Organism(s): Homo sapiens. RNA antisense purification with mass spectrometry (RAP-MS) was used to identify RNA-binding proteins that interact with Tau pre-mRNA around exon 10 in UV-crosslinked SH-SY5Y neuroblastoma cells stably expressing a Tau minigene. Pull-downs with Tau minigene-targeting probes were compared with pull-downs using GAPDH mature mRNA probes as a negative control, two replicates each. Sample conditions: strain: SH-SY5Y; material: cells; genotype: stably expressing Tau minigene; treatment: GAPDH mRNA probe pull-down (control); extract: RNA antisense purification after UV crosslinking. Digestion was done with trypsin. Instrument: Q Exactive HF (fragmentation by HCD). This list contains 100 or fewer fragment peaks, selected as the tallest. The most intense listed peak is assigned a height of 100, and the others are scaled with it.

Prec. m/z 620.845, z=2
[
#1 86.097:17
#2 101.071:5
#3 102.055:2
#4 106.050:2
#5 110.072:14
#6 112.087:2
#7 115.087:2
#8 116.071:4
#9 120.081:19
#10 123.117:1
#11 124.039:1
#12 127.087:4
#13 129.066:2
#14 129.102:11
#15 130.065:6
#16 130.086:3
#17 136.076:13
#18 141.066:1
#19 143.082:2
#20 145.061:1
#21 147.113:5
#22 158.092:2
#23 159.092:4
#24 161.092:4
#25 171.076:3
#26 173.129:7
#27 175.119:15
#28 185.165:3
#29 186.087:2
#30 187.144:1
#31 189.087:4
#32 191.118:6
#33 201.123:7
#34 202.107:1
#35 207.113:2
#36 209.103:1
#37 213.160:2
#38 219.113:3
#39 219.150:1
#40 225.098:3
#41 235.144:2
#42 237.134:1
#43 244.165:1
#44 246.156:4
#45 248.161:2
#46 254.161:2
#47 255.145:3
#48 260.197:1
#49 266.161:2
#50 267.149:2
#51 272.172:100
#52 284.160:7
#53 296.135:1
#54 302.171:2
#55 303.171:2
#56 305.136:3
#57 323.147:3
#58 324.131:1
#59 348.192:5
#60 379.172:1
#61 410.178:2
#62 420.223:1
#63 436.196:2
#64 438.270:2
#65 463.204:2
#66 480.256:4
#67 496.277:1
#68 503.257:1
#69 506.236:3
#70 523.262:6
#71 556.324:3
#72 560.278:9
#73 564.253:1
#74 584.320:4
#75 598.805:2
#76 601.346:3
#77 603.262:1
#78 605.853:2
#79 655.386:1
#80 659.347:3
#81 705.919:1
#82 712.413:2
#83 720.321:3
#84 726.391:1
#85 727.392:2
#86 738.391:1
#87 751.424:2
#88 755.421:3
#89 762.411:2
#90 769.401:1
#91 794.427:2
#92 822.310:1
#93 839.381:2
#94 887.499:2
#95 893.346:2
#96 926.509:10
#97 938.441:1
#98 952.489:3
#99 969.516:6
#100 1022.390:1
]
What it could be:
1. SLFVHK(+43.01)VDPR | 0.90
Chemical formula: C56H89N17O15 | Theoretical neutral mass: 1239.6724 Da | Share of listed intensity explained: 51% | Backbone bonds with an ion: 7 of 9 | Taxon: Homo sapiens | Observed mass: 1239.675 Da | Order not shown by the fragments: S1-L2, V7-D8
Fragment ions:
- imm(L/I), 86.097
- imm(H), 110.072
- imm(R-NH3), 112.087
- imm(F), 120.081
- y1-NH3, 158.092
- a2, 173.129
- y1, 175.119
- b2, 201.123
- int. VH, 237.134
- y2-H2O, 254.161
- y2-NH3, 255.145
- y2, 272.172
- b3, 348.192
- int. HK(+43.01)VD, 523.262
- a5, 556.324
- b5, 584.320
- b6-NH3, 738.391
- b6, 755.421
- y6, 794.427
- b8-NH3, 952.489
- b8, 969.516